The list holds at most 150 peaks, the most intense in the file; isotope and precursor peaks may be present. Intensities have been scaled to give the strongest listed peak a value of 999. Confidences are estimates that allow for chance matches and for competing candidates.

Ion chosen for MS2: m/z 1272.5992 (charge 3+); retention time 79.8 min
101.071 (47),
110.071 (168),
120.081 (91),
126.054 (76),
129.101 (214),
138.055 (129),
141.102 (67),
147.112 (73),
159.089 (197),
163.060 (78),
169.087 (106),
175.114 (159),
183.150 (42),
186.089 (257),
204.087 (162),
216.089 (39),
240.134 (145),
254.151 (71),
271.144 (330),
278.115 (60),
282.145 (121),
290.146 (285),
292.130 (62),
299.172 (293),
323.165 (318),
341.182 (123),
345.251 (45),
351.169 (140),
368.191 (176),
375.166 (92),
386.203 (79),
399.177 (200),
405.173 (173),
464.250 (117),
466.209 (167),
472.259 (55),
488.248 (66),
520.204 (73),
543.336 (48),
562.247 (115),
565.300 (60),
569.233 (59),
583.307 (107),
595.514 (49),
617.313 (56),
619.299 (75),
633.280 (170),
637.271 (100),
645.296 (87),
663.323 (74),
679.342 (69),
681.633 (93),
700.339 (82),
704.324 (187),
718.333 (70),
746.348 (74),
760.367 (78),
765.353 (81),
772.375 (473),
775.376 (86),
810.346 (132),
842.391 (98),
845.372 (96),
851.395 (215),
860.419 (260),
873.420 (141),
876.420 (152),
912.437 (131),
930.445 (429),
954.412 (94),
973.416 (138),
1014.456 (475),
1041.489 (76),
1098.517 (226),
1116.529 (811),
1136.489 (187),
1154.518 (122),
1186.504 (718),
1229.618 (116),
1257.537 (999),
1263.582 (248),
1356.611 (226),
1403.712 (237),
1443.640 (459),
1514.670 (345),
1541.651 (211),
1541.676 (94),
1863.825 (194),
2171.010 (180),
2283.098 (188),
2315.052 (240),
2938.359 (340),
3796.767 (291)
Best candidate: QGISLTNYWSLTHPSEPNYLASVAGDYFALDDDR
ID confidence: 90%
PTMs: none
Precursor mass error: +0.2 ppm
Matched intensity: 42%
Bond coverage: 16 of 33
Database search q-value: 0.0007
Precursor neutral mass: 3814.776 Da
Order not shown by the fragments: Q1-G2, L5-H13, P14-L20, G25-D26, D33-R34
Fragment ions: [(290.15, "y2+"), (405.17, "y3+"), (520.20, "y4+"), (633.28, "y5+"), (704.32, "y6+"), (851.40, "y7+"), (1014.46, "y8+"), (1186.50, "y10+"), (1257.54, "y11+"), (1356.61, "y12+"), (1443.64, "y13+"), (1514.67, "y14+"), (2315.05, "y21+"), (186.09, "b2+"), (299.17, "b3+"), (386.20, "b4+"), (282.15, "b3-NH3+"), (368.19, "b4-H2O+"), (583.31, "b6-NH3+"), (860.42, "b8-NH3+"), (2171.01, "b19-H2O+"), (101.07, "a1+"), (278.12, "internal NY"), (375.17, "internal PNY"), (488.25, "internal WSLT"), (110.07, "immonium H"), (120.08, "immonium F"), (159.09, "immonium W")]

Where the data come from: The protease used was trypsin.